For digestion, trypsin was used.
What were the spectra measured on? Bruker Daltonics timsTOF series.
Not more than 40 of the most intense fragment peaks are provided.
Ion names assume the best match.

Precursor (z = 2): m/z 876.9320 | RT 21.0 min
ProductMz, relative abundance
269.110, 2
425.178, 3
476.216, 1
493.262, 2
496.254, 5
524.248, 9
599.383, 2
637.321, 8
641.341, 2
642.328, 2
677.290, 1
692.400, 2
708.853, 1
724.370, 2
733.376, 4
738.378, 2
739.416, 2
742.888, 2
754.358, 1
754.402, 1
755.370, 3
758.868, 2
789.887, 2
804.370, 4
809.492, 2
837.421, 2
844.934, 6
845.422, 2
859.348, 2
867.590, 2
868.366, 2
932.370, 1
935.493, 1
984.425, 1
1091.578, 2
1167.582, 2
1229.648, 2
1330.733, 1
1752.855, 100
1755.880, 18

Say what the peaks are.
* 425.178 = b4
* 496.254 = a5
* 524.248 = b5
* 637.321 = b6
* 724.370 = y12-18^2
* 733.376 = y12^2
* 738.378 = b7
* 754.358 = b13^2
* 755.370 = y6
* 844.934 = precursor-64^2
* 1752.855 = precursor

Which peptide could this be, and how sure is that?
1) SAEHVLTM(+15.99)LNEHEVK 99%

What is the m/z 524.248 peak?
That peak, m/z 524.248, is b5: the first 5 residues (SAEHV), charge 1+.